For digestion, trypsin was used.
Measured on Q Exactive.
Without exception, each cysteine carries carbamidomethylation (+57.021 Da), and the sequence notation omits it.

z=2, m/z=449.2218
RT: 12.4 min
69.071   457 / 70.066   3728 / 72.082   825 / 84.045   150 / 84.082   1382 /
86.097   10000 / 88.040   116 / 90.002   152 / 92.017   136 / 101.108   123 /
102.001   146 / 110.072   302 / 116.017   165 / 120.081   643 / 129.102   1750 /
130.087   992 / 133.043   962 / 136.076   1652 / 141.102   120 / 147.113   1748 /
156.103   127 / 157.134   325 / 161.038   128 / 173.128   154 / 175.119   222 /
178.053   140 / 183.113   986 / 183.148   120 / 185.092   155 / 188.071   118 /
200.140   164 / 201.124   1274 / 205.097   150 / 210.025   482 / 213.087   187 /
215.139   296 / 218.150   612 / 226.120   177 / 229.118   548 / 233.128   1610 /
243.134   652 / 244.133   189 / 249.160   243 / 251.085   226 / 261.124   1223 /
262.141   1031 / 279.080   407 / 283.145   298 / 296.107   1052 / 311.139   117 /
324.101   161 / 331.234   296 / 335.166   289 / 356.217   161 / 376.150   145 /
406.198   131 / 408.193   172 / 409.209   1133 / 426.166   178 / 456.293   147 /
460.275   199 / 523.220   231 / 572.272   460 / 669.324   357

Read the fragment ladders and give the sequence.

With m/z 449.2218 and charge 2+, the precursor has a neutral mass of 896.429 Da.

y series from the C-terminal end, starting value H2O + H+ (19.018):
y1 147.113: +128.095 = K
y2 262.141: +115.028 = D
y3 409.209: +147.068 = F
y4 572.272: +163.063 = Y
y5 669.324: +97.052 = P
MH+ minus the last y ion: 228.11 = a gap consistent with D + L/I, or E + V, or M + P

Together the steps give <228.11>PYFDK, with each open stretch written as its mass.

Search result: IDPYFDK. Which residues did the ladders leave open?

ID weighs 228.111, for the gap of 228.11.
Its calculated mass is 896.428 Da, and the precursor gives 896.429.

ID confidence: 0.98
Matched peaks:
70.066	immonium P
84.082	immonium K-NH3
86.097	immonium L/I
88.040	immonium D
101.108	immonium K
120.081	immonium F
129.102	y1-H2O
130.087	y1-NH3
136.076	immonium Y
147.113	y1
185.092	int(DP-CO)
201.124	a2
213.087	int(DP)
229.118	b2
233.128	int(PY-CO)
261.124	int(PY)
262.141	y2
283.145	int(YF-CO)
311.139	int(YF)
335.166	y5²⁺
376.150	int(DPY)
408.193	int(PYF)
409.209	y3
426.166	int(YFD)
523.220	int(DPYF)
572.272	y4
669.324	y5